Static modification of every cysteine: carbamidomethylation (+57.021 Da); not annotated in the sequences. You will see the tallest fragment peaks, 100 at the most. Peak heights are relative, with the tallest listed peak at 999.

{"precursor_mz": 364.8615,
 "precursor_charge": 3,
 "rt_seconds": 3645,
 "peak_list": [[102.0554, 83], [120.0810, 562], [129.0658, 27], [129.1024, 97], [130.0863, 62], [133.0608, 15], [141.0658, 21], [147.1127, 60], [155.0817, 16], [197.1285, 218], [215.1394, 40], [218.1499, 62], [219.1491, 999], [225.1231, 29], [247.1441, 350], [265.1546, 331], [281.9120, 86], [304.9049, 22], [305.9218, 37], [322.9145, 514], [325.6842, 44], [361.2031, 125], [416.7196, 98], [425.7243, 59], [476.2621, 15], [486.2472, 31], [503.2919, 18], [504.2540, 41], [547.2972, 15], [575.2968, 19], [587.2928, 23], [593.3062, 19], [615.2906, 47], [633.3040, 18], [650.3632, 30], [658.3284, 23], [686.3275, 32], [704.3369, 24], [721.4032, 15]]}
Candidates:
- ELEAFREAK	near certain, 99%
Mods: none
Calculated mass: 1091.5611 Da
Precursor mass error: +1.4 ppm
Bonds covered: 6 of 8
Precursor neutral mass: 1091.563 Da
Residues the ladder does not order: E1-L2, R6-E7
Peaks accounted for: immonium F 120.0810; y6^2+ 361.2031; y7-H2O^2+ 416.7196; y1-H2O 129.1024; a1 102.0554; y1-NH3 130.0863; y2 218.1499; y1 147.1127; y7^2+ 425.7243; y5^2+ 325.6842; internal-EAFR 504.2540; a2 215.1394; y5 650.3632; b2-H2O 225.1231; y4 503.2919; y6 721.4032

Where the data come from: Sample species: Homo sapiens. Experimental condition: material: colorectal tissue, microdissected cells (FFPE); clinical group: cancer. Protein digestion was performed with trypsin. Fragmentation type: HCD.